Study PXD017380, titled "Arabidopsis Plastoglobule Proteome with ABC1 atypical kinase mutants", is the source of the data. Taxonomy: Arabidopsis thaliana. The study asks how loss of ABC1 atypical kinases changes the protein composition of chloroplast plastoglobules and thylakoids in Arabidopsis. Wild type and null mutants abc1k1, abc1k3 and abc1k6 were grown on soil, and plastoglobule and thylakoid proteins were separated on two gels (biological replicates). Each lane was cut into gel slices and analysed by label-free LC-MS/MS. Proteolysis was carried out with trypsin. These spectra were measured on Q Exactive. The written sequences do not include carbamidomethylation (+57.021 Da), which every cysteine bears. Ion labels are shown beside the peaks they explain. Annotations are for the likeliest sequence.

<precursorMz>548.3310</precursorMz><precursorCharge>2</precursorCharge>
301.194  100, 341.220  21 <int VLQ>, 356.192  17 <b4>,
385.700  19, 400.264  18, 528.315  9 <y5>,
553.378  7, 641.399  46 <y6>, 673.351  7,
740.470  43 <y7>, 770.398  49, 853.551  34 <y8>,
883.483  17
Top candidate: NGALVLQVPGK - highly likely, 90%
Elemental formula: C49H86N14O14
Share of listed intensity explained: 44%
Residues whose order the peaks leave open: N1-A3, Q7-K11